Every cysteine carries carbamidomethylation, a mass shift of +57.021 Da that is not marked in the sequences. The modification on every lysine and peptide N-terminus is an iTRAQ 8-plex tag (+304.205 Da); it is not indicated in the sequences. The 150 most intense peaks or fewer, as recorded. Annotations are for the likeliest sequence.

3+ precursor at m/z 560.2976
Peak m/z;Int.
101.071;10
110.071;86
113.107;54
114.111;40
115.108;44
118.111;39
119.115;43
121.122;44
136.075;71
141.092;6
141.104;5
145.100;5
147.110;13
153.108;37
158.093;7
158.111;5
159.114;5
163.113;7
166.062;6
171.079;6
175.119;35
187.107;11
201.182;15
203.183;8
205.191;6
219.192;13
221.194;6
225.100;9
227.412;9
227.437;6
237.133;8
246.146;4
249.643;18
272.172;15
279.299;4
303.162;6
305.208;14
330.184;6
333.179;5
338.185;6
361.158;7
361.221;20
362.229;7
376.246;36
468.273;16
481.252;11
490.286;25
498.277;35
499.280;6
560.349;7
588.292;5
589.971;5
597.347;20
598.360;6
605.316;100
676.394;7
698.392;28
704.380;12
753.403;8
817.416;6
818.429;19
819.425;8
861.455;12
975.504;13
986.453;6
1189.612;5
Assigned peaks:
175.119 y1
361.221 y3
498.277 y4
249.643 y4 2+
597.347 y5
698.392 y6
861.455 y7
975.504 y8
1189.612 y10
376.246 b1
490.286 b2
605.316 b3
704.380 b4
818.429 b5
158.093 y1-NH3
481.252 y4-NH3
588.292 b3-NH3
676.394 a4
187.107 int(SV)
237.133 int(VH)
110.071 Imm-H
136.075 Imm-Y
113.107 tag reporter
114.111 tag reporter
115.108 tag reporter
118.111 tag reporter
119.115 tag reporter
121.122 tag reporter
499.280 y4 13C
819.425 b5 13C
Proposed sequence: ANDVNYTVHSVR
Chance of being right: 99%
Modifications: only the fixed ones
Theoretical neutral mass: 1677.8741 Da
Precursor mass error: -1.9 ppm
Matched intensity: 74%
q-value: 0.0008
Neutral mass: 1677.871 Da

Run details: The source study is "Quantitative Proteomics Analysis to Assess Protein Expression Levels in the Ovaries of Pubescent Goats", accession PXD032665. The analysed material came from Capra hircus. Experimental condition: strain: Anhui white goat; material: ovary; itraq mix: prepubertal and pubertal ovaries. The proteins had been digested by trypsin. Analysis was carried out on Q Exactive HF.